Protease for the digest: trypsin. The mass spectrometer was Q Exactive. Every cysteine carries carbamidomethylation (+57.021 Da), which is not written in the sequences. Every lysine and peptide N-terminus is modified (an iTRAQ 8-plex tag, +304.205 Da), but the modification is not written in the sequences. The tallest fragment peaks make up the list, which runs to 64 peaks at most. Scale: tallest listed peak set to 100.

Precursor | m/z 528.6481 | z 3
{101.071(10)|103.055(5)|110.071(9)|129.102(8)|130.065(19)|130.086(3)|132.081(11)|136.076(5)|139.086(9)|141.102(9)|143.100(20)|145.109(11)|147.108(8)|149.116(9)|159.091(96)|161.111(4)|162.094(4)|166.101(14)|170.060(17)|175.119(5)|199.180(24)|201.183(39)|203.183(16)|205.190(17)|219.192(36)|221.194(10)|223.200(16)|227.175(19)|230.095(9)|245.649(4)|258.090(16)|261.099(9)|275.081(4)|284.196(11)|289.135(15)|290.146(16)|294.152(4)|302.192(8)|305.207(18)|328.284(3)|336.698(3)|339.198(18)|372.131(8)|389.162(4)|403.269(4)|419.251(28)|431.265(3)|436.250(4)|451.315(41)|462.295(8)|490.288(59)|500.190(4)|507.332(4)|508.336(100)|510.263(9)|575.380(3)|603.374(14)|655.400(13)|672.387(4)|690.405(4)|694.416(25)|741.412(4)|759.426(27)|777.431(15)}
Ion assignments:
508.336	y2
159.091	immonium W
490.288	b2
451.315	y1
419.251	b1
759.426	b5-H2O
694.416	y3
339.198	y3-NH3^2
777.431	b5
603.374	b3
462.295	a2
690.405	b4
672.387	b4-H2O
575.380	a3
Match: NALSSLWGK, probability 99%
Modifications: only the fixed ones; Cleavages seen: 8 of 8; Observed mass: 1582.922 Da